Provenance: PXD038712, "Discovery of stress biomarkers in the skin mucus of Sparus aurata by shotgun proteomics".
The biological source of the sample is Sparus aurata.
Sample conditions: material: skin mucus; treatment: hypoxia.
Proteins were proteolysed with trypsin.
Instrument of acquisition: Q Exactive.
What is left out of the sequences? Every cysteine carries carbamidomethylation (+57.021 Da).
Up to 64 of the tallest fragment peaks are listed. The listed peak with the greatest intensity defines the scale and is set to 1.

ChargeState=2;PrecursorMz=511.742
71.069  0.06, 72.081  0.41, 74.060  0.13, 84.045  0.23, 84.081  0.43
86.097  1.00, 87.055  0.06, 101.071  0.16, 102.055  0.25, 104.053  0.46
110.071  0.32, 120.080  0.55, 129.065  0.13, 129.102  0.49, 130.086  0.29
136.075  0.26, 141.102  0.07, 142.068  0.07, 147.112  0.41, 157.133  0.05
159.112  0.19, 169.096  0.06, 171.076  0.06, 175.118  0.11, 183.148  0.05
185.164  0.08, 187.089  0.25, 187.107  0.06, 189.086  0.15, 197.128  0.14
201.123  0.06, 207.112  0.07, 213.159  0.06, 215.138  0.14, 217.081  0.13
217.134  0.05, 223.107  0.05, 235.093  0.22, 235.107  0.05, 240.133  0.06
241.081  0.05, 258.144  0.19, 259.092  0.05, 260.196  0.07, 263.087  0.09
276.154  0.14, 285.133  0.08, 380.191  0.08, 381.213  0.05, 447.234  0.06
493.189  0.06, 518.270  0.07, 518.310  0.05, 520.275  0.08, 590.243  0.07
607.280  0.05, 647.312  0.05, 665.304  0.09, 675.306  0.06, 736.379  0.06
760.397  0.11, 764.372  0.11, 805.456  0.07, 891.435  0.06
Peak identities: y1 +K at 147.11, y3 +FS at 381.21, y4 +H at 518.27, y5 +E at 647.31, y6 +L at 760.40, y7 +M at 891.44, b2 +MM at 263.09, y1-H2O at 129.10, y1-NH3 at 130.09, a2 at 235.09, internal LEH at 380.19, immonium E-H2O at 84.05, immonium K-NH3 at 84.08, immonium L/I at 86.10, immonium E at 102.06, immonium M at 104.05, immonium H at 110.07, immonium F at 120.08
Best match: MMLEHFSK
Certainty: 99%
Formula: C45H71N11O12S2; Intensity explained: 53%; Bond coverage: 6 of 7; Taxon: Sparus aurata